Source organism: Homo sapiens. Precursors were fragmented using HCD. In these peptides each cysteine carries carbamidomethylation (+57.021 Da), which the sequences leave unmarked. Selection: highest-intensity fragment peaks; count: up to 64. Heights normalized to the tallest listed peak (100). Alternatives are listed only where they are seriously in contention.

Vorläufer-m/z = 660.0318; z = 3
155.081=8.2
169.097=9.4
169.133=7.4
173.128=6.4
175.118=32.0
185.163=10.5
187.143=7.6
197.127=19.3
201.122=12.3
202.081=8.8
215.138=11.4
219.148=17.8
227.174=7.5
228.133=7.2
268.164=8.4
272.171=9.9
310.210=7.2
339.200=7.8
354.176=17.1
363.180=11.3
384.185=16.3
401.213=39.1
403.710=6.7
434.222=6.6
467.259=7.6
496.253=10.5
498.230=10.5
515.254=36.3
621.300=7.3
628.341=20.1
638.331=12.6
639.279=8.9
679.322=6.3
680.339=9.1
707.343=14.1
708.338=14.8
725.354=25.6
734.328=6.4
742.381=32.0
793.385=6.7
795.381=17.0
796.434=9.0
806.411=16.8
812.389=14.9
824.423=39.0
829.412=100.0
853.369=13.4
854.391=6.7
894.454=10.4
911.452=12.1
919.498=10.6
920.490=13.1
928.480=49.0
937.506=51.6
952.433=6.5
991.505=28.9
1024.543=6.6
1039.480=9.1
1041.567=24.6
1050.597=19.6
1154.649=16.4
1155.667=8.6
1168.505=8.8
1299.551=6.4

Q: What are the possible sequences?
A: PGLAGAGNSVLLVSNLNPER, near certain, 99%

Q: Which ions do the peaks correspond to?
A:
m/z 155.081: b2
m/z 175.118: y1
m/z 202.081: int(NS)
m/z 227.174: int(LL)
m/z 228.133: int(NL)
m/z 268.164: b3
m/z 339.200: b4
m/z 363.180: y6-NH3++
m/z 384.185: y3-NH3
m/z 401.213: y3
m/z 467.259: b6
m/z 498.230: y4-NH3
m/z 515.254: y4
m/z 621.300: b8-NH3
m/z 628.341: y5
m/z 707.343: b9-H2O
m/z 725.354: b9
m/z 742.381: y6
m/z 806.411: b10-H2O
m/z 812.389: y7-NH3
m/z 824.423: b10
m/z 829.412: y7
m/z 911.452: y8-NH3
m/z 919.498: b11-H2O
m/z 928.480: y8
m/z 937.506: b11
m/z 1024.543: y9-NH3
m/z 1041.567: y9
m/z 1050.597: b12
m/z 1154.649: y10

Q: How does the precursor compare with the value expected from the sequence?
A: The error is +4.7 ppm, given a calculated m/z of 660.0287.